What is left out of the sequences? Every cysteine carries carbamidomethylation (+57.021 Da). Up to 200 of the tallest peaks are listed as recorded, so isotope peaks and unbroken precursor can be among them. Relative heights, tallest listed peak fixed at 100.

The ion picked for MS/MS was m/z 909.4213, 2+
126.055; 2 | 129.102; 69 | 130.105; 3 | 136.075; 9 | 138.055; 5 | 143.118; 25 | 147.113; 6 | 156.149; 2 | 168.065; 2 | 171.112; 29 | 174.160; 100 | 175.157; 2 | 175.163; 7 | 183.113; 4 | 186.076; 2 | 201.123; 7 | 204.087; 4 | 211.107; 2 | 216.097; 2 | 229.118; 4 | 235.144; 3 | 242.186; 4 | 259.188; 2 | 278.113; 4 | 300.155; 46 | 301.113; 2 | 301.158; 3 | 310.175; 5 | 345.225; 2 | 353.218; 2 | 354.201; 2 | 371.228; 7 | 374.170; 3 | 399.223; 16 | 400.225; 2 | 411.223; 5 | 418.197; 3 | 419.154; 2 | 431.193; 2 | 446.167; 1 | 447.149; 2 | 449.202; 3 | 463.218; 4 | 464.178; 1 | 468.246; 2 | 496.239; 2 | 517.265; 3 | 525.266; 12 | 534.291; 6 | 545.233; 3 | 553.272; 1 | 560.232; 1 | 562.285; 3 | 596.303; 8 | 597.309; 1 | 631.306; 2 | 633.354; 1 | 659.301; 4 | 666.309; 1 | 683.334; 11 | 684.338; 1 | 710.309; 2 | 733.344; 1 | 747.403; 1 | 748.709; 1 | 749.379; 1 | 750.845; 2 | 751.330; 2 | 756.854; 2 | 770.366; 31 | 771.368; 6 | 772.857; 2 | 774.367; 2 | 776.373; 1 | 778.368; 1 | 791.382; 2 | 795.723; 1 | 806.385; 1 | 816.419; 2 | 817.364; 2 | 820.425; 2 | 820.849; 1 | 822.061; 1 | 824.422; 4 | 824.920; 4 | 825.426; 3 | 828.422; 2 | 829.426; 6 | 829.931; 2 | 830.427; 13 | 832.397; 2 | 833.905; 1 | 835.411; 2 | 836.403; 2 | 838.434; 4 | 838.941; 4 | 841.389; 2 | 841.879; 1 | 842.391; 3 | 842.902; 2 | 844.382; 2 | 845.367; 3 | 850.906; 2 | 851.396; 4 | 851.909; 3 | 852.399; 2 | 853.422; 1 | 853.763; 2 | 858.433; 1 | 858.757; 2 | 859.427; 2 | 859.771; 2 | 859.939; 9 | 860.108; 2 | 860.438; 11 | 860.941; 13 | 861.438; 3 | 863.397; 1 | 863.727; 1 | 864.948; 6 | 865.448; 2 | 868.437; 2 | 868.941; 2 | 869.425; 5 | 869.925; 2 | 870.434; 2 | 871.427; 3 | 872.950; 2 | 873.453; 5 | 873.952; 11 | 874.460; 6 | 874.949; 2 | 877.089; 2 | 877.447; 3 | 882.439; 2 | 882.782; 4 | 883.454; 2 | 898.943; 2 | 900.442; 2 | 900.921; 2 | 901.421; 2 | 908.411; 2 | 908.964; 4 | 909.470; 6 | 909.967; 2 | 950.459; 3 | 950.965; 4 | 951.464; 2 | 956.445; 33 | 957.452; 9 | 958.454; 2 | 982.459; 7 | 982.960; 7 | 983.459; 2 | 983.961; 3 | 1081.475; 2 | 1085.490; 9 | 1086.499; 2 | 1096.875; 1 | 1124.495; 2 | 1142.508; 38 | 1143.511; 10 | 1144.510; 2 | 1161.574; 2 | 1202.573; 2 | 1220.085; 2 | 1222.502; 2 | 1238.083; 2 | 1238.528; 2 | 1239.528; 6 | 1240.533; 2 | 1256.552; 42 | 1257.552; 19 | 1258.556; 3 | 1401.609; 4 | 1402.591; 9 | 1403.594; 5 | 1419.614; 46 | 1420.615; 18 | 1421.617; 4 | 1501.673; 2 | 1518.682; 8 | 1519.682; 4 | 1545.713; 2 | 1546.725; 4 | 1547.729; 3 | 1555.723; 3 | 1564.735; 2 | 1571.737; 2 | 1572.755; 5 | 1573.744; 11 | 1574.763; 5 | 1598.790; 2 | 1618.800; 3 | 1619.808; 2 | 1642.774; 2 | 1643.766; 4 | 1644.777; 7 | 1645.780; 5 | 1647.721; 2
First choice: GIEVYNGEWSSANTYK (99%)
Precursor error: +0.7 ppm; Share of listed intensity explained: 55%; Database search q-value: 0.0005; Measured neutral mass: 1816.828 Da; Stretches of unproven order: G1-I2
Assignments:
129.102	y1-H2O
130.105	y1-H2O M+1
136.075	imm(Y)
143.118	a2
147.113	y1
171.112	b2
201.123	int(EV-CO)
211.107	int(EV-H2O)
216.097	int(NT)
229.118	int(EV)
278.113	int(YN)
300.155	b3
301.113	int(NGE)
301.158	b3 M+1
310.175	y2
371.228	a4
399.223	b4
400.225	b4 M+1
411.223	y3
464.178	int(YNGE)
525.266	y4
534.291	a5
562.285	b5
596.303	y5
597.309	y5 M+1
659.301	b6-NH3
666.309	y6-NH3
683.334	y6
684.338	y6 M+1
710.309	y12++
733.344	b7
750.845	y13-H2O++
751.330	y13-NH3++
770.366	y7
771.368	y7 M+1
844.382	b8-H2O
845.367	b8-NH3
956.445	y8
957.452	y8 M+1
958.454	y8 M+2
1085.490	y9
1086.499	y9 M+1
1124.495	y10-H2O
1142.508	y10
1143.511	y10 M+1
1144.510	y10 M+2
1239.528	y11-NH3
1240.533	y11-NH3 M+1
1256.552	y11
1257.552	y11 M+1
1258.556	y11 M+2
1401.609	y12-H2O
1402.591	y12-NH3
1403.594	y12-NH3 M+1
1419.614	y12
1420.615	y12 M+1
1421.617	y12 M+2
1518.682	y13
1519.682	y13 M+1
1647.721	y14

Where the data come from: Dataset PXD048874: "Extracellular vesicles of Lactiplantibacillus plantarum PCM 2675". EVs from cells on MRS agar by differential centrifugation; 20 µg protein in SDS Tris buffer, sonicated, TCA precipitated, Trypsin/Lys-C digested; nanoLC (UltiMate 3000) with Q Exactive HF, data-dependent MS/MS. The sample: organism: Lactiplantibacillus plantarum; strain: PCM 2675; material: extracellular vesicles; medium: MRS agar. The digestion used trypsin. Measured on Q Exactive HF.